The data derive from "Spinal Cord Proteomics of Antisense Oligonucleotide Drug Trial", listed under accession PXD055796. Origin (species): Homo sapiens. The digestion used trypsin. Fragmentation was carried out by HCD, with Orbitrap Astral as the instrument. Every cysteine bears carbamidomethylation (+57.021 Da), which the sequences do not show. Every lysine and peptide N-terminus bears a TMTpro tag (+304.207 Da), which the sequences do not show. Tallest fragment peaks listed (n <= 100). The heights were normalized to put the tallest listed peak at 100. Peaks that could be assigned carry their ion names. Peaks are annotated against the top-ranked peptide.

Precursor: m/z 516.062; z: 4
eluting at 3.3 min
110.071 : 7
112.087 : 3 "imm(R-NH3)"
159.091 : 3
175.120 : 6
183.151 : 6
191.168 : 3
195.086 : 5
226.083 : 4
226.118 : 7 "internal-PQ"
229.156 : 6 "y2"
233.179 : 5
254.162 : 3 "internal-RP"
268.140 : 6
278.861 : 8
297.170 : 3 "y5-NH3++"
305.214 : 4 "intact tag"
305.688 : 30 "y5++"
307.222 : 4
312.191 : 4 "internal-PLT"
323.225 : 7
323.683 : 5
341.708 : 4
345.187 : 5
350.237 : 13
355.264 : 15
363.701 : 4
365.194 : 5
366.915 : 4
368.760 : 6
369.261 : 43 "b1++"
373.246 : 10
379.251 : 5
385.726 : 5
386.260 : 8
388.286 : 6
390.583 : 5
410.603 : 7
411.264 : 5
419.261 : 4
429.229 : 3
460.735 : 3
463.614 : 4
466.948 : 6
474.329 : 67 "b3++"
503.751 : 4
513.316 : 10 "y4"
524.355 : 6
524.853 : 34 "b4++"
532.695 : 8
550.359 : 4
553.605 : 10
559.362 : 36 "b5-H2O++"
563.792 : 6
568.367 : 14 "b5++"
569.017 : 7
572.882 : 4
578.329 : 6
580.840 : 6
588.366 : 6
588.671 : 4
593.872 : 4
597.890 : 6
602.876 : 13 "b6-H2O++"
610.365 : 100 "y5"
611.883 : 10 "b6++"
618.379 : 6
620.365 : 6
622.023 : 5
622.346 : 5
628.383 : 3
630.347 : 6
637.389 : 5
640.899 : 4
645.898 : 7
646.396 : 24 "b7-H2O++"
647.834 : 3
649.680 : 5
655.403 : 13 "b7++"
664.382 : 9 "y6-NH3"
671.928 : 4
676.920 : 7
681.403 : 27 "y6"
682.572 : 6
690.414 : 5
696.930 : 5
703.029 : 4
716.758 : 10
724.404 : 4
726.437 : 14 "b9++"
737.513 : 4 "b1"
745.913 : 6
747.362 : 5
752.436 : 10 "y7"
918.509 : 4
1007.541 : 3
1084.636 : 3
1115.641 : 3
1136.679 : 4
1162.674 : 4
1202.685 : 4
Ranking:
* KPLTSSSAAPQRPI (99%)
Modifications: only the fixed ones
Molecular formula: C79[13C]14H159N21[15N]4O26
Calculated mass: 2060.2239 Da
Bonds covered: 10 of 13
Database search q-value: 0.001
Source protein: Microtubule-associated protein RP/EB family member 1 (MAPRE1, Q15691)
Residues: 151-164
Protein's organism: Homo sapiens
Measured neutral mass: 2060.219 Da
Specificity: one end was not made by the enzyme
Residues the ladder does not order: P2-L3, Q11-R12, P13-I14